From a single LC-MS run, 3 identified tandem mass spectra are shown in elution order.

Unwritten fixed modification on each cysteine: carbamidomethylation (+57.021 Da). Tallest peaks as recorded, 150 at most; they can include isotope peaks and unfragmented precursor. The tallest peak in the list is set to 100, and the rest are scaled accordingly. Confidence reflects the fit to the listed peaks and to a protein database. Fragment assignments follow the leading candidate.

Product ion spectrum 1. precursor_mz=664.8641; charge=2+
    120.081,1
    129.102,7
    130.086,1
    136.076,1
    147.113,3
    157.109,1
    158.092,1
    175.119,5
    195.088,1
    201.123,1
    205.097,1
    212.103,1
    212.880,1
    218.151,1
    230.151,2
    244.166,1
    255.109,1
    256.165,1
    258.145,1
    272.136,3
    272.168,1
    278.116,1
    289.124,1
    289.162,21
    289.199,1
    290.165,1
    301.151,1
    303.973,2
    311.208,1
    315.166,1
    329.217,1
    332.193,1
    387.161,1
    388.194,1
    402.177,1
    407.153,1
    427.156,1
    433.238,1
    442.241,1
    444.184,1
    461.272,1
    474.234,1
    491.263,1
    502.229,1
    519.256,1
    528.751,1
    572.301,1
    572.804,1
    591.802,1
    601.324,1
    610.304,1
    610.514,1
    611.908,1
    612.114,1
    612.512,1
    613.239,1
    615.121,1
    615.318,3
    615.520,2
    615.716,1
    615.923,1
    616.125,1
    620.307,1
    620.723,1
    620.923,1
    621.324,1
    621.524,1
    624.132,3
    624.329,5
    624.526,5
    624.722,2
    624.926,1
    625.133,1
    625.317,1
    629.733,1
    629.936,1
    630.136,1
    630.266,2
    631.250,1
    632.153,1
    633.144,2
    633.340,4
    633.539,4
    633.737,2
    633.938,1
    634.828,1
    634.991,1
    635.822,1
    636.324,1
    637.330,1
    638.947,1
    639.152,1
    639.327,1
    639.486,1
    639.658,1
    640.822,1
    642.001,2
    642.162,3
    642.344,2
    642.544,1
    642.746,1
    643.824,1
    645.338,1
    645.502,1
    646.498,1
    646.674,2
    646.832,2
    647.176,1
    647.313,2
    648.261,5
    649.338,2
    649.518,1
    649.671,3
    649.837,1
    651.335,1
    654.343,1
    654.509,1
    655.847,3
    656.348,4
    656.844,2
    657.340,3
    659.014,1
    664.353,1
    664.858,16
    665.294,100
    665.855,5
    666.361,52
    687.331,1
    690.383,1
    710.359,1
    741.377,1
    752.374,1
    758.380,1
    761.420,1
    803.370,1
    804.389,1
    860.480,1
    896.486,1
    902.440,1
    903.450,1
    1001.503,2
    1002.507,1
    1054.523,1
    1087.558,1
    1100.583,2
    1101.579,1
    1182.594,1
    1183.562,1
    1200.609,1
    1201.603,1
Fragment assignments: 129.102 (y_1-H2O); 130.086 (y_1-NH3); 147.113 (y_1); 258.145 (y_2-NH3); 315.166 (y_3-NH3); 332.193 (y_3); 433.238 (y_4); 519.256 (b_12-NH3++); 572.301 (y_12++); 572.804 (y_12++ isotope); 591.802 (b_13++); 621.324 (b_7-H2O); 655.847 (precursor-H2O++); 656.348 (precursor-NH3++); 656.844 (precursor-NH3++ isotope); 664.858 (precursor++); 690.383 (y_7); 761.420 (y_8); 860.480 (y_9); 896.486 (b_10); 1182.594 (b_13); 1200.609 (y_13); 1201.603 (y_13 isotope)
Suggested sequence: KGPGEVAGTVTGQK
Match confidence: strong
PTMs: none
Chemical formula: C56H97N17O20
Calculated monoisotopic mass: 1327.7096 Da
Matched intensity: 13%
Backbone bonds with an ion: 8 of 13
Residues the ladder does not order: P3-E5, G8-V10, G12-Q13

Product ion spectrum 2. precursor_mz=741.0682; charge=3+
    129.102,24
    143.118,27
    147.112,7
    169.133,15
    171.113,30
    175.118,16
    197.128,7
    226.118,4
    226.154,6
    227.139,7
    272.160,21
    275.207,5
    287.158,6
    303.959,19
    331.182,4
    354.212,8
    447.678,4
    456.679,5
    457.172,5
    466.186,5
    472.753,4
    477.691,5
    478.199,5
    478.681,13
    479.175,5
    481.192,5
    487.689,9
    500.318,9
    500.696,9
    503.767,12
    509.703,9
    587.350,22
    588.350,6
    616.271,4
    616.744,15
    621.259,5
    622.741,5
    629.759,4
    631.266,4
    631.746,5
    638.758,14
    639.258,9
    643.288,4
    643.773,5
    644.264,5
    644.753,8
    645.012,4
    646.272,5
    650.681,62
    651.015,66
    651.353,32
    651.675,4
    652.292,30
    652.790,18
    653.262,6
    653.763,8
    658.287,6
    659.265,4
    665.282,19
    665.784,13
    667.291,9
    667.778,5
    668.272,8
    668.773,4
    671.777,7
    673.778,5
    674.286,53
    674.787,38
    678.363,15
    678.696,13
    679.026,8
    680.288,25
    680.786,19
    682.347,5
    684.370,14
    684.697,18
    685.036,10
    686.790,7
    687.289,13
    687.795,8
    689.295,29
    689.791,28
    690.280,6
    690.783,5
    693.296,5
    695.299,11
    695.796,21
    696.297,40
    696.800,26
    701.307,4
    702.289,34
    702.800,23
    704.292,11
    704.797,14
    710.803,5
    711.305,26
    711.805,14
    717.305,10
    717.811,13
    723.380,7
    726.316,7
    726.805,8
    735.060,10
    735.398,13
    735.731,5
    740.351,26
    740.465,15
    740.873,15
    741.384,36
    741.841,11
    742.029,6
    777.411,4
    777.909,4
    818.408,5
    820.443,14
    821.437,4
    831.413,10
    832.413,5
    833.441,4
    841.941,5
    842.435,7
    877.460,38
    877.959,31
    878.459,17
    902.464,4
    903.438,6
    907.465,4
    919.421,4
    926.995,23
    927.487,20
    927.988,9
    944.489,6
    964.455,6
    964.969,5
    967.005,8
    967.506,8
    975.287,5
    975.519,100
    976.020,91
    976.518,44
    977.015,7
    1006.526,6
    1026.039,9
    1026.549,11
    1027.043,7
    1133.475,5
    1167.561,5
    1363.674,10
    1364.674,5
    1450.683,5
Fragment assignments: 129.102 (y_1-H2O); 143.118 (a_2); 147.112 (y_1); 171.113 (b_2); 272.160 (b_3); 275.207 (y_2); 354.212 (internal PQK); 472.753 (y_8++); 500.318 (y_4); 587.350 (y_5); 588.350 (y_5 isotope); 650.681 (y_18+++); 651.015 (y_18+++ isotope); 651.353 (y_18+++ 2nd isotope); 684.370 (y_6-H2O); 735.060 (precursor-H2O+++); 735.398 (precursor-H2O+++ isotope); 735.731 (precursor-H2O+++ 2nd isotope); 777.411 (y_14++); 777.909 (y_14++ isotope); 831.413 (y_7); 832.413 (y_7 isotope); 833.441 (y_15-NH3++); 841.941 (y_15++); 842.435 (y_15++ isotope); 877.460 (y_16++); 877.959 (y_16++ isotope); 878.459 (y_16++ 2nd isotope); 926.995 (y_17++); 944.489 (y_8); 964.969 (b_19-H2O++); 967.005 (y_18-NH3++); 967.506 (y_18-NH3++ isotope); 975.519 (y_18++); 976.020 (y_18++ isotope); 976.518 (y_18++ 2nd isotope); 977.015 (y_18++ 3rd isotope); 1026.039 (y_19++); 1026.549 (y_19++ isotope); 1027.043 (y_19++ 2nd isotope)
Suggested sequence: GLTPVAERPAVGELEDSPQKK
Match confidence: very strong
PTMs: none
Chemical formula: C96H161N27O33
Calculated monoisotopic mass: 2220.1750 Da
Matched intensity: 40%
Backbone bonds with an ion: 12 of 20
Residues the ladder does not order: G1-L2, R8-E13, E15-D16, P18-Q19

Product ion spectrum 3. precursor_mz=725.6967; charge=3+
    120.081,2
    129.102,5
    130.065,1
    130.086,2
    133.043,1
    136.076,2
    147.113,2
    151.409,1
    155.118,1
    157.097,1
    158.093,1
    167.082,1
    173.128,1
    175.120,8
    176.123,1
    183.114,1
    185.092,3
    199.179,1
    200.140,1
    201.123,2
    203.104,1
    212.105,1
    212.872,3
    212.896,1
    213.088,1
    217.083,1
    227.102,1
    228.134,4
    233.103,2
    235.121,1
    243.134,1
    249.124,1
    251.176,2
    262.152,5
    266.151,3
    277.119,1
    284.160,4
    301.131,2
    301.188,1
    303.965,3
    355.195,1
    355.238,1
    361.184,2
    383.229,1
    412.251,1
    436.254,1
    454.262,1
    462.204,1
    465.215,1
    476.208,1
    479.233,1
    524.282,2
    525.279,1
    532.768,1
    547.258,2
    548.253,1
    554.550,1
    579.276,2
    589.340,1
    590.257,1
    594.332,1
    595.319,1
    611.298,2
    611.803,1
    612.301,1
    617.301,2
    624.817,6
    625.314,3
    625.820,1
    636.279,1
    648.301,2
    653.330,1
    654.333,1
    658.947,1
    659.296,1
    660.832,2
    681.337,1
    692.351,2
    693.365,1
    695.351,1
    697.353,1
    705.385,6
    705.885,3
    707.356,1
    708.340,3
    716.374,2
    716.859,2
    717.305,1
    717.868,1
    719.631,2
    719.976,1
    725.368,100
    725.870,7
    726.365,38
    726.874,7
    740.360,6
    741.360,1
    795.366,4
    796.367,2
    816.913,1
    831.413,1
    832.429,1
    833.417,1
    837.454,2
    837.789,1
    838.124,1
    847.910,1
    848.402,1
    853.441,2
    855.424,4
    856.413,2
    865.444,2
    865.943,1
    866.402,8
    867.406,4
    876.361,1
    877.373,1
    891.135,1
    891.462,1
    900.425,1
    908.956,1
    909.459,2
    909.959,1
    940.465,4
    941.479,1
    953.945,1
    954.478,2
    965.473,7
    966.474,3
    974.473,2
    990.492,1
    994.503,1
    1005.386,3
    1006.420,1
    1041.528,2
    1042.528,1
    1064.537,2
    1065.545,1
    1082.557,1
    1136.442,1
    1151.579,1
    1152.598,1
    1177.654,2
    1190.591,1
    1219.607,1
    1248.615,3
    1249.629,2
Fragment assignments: 136.076 (imm. Y); 158.093 (y_1-NH3); 175.120 (y_1); 176.123 (y_1 isotope); 200.140 (a_3); 228.134 (b_3); 262.152 (y_2); 532.768 (y_9-H2O++); 547.258 (b_10++); 579.276 (y_5); 611.298 (b_11++); 611.803 (b_11++ isotope); 612.301 (b_11++ 2nd isotope); 660.832 (b_12++); 692.351 (y_6); 816.913 (y_13++); 855.424 (y_7); 865.444 (y_14++); 865.943 (y_14++ isotope); 908.956 (y_15++); 909.459 (y_15++ isotope); 909.959 (y_15++ 2nd isotope); 954.478 (y_8); 965.473 (y_16-H2O++); 974.473 (y_16++); 1064.537 (y_9-H2O); 1065.545 (y_9-H2O isotope); 1082.557 (y_9); 1219.607 (y_10)
Suggested sequence: GGLMSPHLYHQVYLTTDSR
Match confidence: very strong
PTMs: none
Chemical formula: C96H147N27O29S
Calculated monoisotopic mass: 2174.0579 Da
Matched intensity: 16%
Backbone bonds with an ion: 12 of 18
Residues the ladder does not order: G1-L3, H7-Y9, T15-D17
Probable second peptide in the scan: TTPSVVAFTADGER, charge 2, m/z 725.87; its peaks: 203.104 (b_2); 361.184 (y_3); 648.301 (y_6); 795.366 (y_7); 866.402 (y_8); 1151.579 (y_11)

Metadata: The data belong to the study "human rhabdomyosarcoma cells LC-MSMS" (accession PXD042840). The sample was taken from Homo sapiens. Experimental condition: strain: RD cell line; EV-A71 strain H; material: cells; medium: DMEM with 2% FBS; treatment: EV-A71 infection + vehicle (PBS); dose: MOI 0.01; time: 24 h. Digestion of the proteins employed trypsin. Peptides were fragmented with HCD and the spectra were recorded on Q Exactive HF.